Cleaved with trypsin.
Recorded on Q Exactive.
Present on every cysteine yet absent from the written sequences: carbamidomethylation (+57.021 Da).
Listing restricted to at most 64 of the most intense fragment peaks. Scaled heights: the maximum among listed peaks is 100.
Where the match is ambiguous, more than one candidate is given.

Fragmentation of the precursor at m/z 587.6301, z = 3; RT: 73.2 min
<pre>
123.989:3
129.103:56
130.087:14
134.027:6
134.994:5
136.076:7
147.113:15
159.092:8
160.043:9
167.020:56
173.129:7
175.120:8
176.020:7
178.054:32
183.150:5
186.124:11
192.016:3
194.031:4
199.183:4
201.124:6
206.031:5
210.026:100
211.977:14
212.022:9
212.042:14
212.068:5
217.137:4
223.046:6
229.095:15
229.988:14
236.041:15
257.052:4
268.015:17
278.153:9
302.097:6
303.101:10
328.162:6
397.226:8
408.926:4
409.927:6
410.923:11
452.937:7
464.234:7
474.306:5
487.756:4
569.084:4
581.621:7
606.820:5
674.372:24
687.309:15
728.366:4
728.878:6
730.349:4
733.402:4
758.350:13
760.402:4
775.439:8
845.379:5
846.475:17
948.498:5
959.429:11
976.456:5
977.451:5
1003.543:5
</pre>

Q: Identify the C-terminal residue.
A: K (lysine).

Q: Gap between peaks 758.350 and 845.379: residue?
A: The residue mass of serine (S) is 87.032, which matches the gap of 87.029.

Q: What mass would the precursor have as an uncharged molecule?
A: The m/z less the proton mass (1.00728), all multiplied by 3, is 1759.868 Da.

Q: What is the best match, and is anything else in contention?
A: [+42.0106]-ASDRGSAASGGKPIWMK
Confidence in the match: almost certain, 99%

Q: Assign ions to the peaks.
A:
y1	147.113
y2	278.153
y3	464.234
y5	674.372
y9	1003.543
b7	687.309
b8	758.350
b9	845.379
b11	959.429
y1-18	129.103
y1-17	130.087
a8	730.349
immonium W	159.092